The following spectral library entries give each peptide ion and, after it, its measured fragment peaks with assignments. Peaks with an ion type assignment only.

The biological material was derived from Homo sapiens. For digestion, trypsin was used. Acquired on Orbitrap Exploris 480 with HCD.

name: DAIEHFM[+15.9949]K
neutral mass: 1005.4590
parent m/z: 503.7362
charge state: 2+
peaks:
129.102 = 422 y1-H2O
147.113 = 234 y1
159.076 = 999 a2
187.071 = 495 b2
243.134 = 79 internal IE
267.109 = 122 internal EH
285.134 = 129 internal HF
294.148 = 234 y2
300.155 = 129 b3
377.218 = 174 y3-CH4SO
378.706 = 136 y6-CH4SO++
380.193 = 111 internal IEH
396.167 = 82 internal EHF-H2O
410.704 = 184 y6++
414.179 = 156 internal EHF
441.216 = 292 y3
446.223 = 117 y7++
471.737 = 177 precursor-CH4SO++
514.277 = 220 y4-CH4SO
566.257 = 101 b5
578.276 = 394 y4
643.320 = 412 y5-CH4SO
685.329 = 50 a6
689.308 = 173 y5-H2O
707.318 = 444 y5
713.327 = 96 b6
756.404 = 265 y6-CH4SO
796.364 = 40 b7-CH4SO
802.393 = 28 y6-H2O
820.402 = 253 y6
860.360 = 31 b7
Confidence: 99%